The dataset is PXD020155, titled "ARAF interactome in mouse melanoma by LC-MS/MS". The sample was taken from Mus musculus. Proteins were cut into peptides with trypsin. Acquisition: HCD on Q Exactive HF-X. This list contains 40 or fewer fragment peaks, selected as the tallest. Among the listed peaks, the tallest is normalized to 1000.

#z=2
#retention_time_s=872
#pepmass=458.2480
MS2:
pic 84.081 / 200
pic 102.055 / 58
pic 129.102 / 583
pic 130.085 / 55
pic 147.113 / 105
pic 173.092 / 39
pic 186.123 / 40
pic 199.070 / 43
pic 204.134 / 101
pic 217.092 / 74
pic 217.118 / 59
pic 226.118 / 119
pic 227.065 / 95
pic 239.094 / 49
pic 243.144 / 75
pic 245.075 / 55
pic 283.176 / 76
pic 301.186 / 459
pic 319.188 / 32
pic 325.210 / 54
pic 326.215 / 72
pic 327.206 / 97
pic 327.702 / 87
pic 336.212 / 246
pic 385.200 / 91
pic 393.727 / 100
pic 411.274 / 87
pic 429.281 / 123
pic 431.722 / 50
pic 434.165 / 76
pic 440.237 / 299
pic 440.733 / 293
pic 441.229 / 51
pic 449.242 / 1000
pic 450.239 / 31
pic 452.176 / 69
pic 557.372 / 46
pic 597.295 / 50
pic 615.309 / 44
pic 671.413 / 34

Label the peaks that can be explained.
| m/z | ion |
|---|---|
| 147.113 | y1 |
| 204.134 | y2 |
| 301.186 | y3 |
| 429.281 | y4 |
| 557.372 | y5 |
| 671.413 | y6 |
| 336.212 | y6²⁺ |
| 393.727 | y7²⁺ |
| 245.075 | b2 |
| 615.309 | b5 |
| 385.200 | b7²⁺ |
| 129.102 | y1-H2O |
| 130.085 | y1-NH3 |
| 186.123 | y2-H2O |
| 283.176 | y3-H2O |
| 411.274 | y4-H2O |
| 327.702 | y6-NH3²⁺ |
| 227.065 | b2-H2O |
| 597.295 | b5-H2O |
| 102.055 | a1 |
| 449.242 | prec-H2O²⁺ |
| 243.144 | internal NK |
| 84.081 | Imm-K-NH3 |

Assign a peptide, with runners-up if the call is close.
1. EDNKKPGK (prob. 99%)

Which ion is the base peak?
Peak at m/z 449.242, assigned prec-H2O²⁺: the whole peptide after loss of water.

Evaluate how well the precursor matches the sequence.
m/z calculated: 458.2483. Resulting error: -0.8 ppm.

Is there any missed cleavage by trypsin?
Missed after K4; count 1.

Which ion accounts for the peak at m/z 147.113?
You are looking at y1 at m/z 147.113, which corresponds to the last residue (K), charge 1+.